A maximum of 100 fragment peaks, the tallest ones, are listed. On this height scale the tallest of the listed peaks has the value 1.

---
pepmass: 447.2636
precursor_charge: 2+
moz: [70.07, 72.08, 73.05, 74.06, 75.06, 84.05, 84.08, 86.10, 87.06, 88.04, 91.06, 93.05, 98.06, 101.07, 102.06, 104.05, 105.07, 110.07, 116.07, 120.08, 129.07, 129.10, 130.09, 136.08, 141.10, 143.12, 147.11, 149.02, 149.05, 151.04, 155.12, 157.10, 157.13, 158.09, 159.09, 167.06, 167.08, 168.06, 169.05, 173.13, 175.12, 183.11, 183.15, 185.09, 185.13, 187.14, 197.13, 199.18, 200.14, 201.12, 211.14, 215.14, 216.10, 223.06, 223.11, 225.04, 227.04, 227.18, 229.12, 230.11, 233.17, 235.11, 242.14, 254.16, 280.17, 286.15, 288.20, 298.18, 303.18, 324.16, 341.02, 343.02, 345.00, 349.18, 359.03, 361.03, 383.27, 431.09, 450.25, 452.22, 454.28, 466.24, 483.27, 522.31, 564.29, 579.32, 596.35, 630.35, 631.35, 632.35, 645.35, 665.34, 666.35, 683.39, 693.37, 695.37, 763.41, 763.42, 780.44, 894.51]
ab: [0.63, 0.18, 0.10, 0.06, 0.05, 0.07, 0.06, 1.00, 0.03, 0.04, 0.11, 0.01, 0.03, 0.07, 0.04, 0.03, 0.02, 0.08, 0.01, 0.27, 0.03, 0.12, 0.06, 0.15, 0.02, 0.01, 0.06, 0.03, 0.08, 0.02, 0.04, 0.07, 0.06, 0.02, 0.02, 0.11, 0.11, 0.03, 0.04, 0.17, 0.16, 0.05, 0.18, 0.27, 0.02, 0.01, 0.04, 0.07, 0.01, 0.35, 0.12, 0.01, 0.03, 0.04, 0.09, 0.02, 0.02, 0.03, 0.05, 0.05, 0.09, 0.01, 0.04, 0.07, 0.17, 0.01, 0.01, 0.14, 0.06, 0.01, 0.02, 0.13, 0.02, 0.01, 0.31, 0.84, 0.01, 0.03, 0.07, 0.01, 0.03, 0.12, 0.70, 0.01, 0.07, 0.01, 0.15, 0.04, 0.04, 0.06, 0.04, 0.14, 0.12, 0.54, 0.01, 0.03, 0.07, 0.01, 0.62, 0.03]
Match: LPSIPRPN (very high)
Modified residues: none | Chemical formula: C40H68N12O11 | Cleavages seen: 5 of 7 | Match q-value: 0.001 | Protein match: Ribosomal protein (SMACR_06705, A0A8S8ZX73) | Measured neutral mass: 892.513 Da | Peptide ends: one end was not made by the enzyme | Order not shown by the fragments: P5-R6, P7-N8
Peak annotations: immonium P (70.07) | immonium L/I (86.10) | immonium N (87.06) | PS-CO internal (157.10) | PS-H2O internal (167.08) | SI-CO internal (173.13) | SI-H2O internal (183.11) | a2 (183.15) | PS internal (185.09) | SI internal (201.12) | b2 (211.14) | y2 (230.11) | y4++ (242.14) | PR internal (254.16) | b3-H2O (280.17) | b3 (298.18) | SIPR internal (454.28) | y4-NH3 (466.24) | y4 (483.27) | y5-NH3 (579.32) | y5 (596.35) | y6-NH3 (666.35) | y6 (683.39) | y7-NH3 (763.41) | y7 (780.44)

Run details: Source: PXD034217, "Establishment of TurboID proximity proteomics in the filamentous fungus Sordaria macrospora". The biological source of the sample is Sordaria macrospora. Experimental condition: material: mycelium; medium: Sordaria Westergaard's medium with 50 nM biotin and 40 mg/L arginine; time: 4 days growth; treatment: biotin boost 10 µM, 30 min; extract: biotin affinity purification (Strep-Tactin). The proteins were cleaved with trypsin. The mass spectrometer was Q Exactive HF. Note that fragments of known charge are reported as if singly charged.